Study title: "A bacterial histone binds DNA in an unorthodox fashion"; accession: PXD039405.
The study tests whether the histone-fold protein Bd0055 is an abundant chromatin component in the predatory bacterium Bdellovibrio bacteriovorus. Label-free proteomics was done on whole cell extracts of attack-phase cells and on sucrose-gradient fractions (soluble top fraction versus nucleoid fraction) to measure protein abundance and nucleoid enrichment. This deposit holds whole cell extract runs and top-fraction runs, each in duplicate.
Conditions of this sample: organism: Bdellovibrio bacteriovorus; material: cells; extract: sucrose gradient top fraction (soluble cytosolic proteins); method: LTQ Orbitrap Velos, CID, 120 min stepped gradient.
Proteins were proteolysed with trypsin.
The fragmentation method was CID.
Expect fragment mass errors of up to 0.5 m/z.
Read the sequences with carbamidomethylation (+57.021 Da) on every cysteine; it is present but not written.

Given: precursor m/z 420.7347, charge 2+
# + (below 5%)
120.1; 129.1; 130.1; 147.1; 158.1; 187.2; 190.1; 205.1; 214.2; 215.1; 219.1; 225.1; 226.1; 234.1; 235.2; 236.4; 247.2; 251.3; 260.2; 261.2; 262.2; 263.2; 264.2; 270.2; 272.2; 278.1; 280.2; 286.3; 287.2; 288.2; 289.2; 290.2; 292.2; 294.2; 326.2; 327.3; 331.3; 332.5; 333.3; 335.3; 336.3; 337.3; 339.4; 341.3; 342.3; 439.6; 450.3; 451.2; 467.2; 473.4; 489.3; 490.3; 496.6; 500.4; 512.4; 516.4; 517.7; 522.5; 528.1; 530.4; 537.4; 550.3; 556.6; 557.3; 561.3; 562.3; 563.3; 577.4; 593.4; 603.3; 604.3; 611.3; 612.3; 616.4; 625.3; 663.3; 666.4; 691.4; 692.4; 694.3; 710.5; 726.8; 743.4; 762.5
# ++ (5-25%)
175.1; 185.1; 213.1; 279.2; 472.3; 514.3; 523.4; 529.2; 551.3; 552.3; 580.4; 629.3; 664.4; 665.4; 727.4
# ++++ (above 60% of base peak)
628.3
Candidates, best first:
  IVNGYFK (prob. 0.95)
PTMs: none
Chemical formula: C41H61N9O10
Theoretical neutral mass: 839.4541 Da
Error: +0.8 ppm
Intensity explained: 44%
Cleavages seen: 5 of 6
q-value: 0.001
Precursor neutral mass: 839.455 Da
Order not shown by the fragments: G4-Y5
Labelled peaks:
  147.1 y1
  294.2 y2
  514.3 y4
  628.3 y5
  727.4 y6
  213.1 b2
  327.3 b3
  694.3 b6
  611.3 y5-NH3
  529.2 b5-H2O
  185.1 a2
  530.4 b5-H2O isotope
  629.3 y5 isotope